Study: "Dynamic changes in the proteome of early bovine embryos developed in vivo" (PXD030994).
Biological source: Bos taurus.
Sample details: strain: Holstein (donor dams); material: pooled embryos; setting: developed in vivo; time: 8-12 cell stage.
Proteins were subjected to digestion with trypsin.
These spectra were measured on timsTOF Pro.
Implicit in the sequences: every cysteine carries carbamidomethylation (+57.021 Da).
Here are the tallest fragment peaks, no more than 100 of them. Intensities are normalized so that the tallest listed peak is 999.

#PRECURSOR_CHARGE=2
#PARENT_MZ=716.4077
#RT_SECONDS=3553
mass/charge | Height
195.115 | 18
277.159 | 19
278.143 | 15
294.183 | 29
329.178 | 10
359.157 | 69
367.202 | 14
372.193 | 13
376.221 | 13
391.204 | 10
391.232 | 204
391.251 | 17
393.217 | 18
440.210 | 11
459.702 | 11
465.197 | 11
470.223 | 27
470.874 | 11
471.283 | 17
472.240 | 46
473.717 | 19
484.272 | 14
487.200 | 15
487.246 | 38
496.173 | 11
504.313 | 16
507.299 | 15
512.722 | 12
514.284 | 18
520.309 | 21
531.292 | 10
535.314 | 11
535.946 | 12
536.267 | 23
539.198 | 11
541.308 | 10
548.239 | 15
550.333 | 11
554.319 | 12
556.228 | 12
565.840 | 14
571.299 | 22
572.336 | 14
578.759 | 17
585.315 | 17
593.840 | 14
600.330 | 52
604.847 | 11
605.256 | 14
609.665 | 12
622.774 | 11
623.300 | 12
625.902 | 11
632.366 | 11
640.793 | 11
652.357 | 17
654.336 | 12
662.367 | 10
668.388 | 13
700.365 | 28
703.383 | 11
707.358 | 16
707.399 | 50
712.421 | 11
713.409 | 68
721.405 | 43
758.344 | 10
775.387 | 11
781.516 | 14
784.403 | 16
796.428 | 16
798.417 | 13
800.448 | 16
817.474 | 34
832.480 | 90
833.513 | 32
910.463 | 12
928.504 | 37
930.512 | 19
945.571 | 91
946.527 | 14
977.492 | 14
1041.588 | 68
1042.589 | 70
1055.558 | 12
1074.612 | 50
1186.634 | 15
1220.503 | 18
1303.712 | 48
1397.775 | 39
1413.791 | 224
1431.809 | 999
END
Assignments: 1431.809 precursor | 391.232 y_3 | 945.571 y_8 | 832.480 y_7 | 1042.589 b_9 M+1 | 1041.588 b_9 | 713.409 b_6 | 600.330 b_5 | 707.399 precursor-H2O 2+ | 1074.612 y_9 | 1303.712 y_11 | 487.246 b_4 | 928.504 b_8 | 294.183 y_2 | 470.223 b_4-NH3 | 652.357 y_11 2+ | 800.448 b_7 | 504.313 y_4 | 484.272 int QELL | 572.336 a_5 | 632.366 y_5 | 329.178 int LSQ
Best candidate: KTQELLSQLPFK
Est. probability: 0.99
Formula: C66H110N16O19 | Calculated mass: 1430.8133 Da | Mass error: -8.7 ppm | Explained intensity: 59% | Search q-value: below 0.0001 | Residues the ladder does not order: T2-Q3, F11-K12